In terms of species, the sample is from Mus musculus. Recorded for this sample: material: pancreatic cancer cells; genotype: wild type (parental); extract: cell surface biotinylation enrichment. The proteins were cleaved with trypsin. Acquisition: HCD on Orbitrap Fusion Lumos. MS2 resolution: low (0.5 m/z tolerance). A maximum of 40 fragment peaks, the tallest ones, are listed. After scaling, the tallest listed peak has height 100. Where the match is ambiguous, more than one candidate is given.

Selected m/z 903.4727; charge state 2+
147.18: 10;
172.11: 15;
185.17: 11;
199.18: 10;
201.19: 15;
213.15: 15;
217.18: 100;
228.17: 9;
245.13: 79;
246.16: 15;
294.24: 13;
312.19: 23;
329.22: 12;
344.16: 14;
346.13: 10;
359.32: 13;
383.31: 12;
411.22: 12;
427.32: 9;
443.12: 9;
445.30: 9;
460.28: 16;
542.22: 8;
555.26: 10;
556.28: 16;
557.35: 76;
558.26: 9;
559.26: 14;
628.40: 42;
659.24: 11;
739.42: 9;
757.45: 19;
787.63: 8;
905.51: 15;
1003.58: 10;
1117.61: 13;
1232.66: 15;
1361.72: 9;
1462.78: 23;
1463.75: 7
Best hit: MLVTEDNVFEAPTLVK (0.99)
Modifications: none
Chemical formula: C81H132N18O26S
Calculated monoisotopic mass: 1804.9281 Da
Precursor mass error: +1.5 ppm
Bonds covered: 13 of 15
Source protein: CD166 antigen (Alcam, Q61490)
Location: 114-129
Observed mass: 1804.931 Da
Cleavage: one end was not made by the enzyme
Order not shown by the fragments: M1-L2, V8-F9
Fragment matches: 147.18 y1; 246.16 y2; 359.32 y3; 460.28 y4; 557.35 y5; 628.40 y6; 757.45 y7; 1003.58 y9; 1117.61 y10; 559.26 y10 2+; 1232.66 y11; 1361.72 y12; 1462.78 y13; 245.13 b2; 344.16 b3; 445.30 b4; 228.17 y2-H2O; 739.42 y7-H2O; 427.32 b4-H2O; 556.28 b5-H2O; 217.18 a2; 558.26 y5 iso1; 1463.75 y13 iso1